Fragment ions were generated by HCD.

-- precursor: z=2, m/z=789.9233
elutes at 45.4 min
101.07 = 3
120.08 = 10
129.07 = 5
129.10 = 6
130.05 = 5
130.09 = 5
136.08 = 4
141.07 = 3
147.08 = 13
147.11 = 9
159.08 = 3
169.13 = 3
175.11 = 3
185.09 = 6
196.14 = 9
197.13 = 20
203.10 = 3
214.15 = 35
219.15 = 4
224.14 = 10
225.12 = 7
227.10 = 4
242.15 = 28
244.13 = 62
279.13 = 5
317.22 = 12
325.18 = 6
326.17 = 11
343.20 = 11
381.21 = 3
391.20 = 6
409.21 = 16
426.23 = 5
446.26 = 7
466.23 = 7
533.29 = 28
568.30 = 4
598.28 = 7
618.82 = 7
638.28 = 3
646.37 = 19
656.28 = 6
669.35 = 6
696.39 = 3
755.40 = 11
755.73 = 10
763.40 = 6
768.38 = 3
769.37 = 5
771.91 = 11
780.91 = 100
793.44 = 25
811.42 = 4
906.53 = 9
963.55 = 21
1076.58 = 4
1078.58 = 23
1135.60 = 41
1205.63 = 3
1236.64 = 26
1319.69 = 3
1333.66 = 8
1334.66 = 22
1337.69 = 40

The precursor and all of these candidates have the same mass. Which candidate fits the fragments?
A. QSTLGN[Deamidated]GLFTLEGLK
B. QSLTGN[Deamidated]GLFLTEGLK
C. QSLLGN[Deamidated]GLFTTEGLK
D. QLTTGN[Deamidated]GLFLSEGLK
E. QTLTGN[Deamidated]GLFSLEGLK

Answer: D

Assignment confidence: firm
Peaks accounted for: y1 = 147.11, y3 = 317.22, y4 = 446.26, y5 = 533.29, y6 = 646.37, y7 = 793.44, y8 = 906.53, y9 = 963.55, y10 = 1078.58, y11 = 1135.60, y11 2+ = 568.30, y12 = 1236.64, y12 2+ = 618.82, y13 = 1337.69, y13 2+ = 669.35, b2 = 242.15, b3 = 343.20, y1-H2O = 129.10, y1-NH3 = 130.09, y13-H2O = 1319.69, b2-H2O = 224.14, b2-NH3 = 225.12, b3-H2O = 325.18, b3-NH3 = 326.17, b4-H2O = 426.23, b6-H2O = 598.28, b7-NH3 = 656.28, b8-H2O = 768.38, b8-NH3 = 769.37, a1 = 101.07, a2 = 214.15, precursor-H2O 2+ = 780.91, internal TG-H2O = 141.07, internal TG = 159.08, internal TT-CO = 175.11, internal TT-H2O = 185.09, internal TT = 203.10, immonium F = 120.08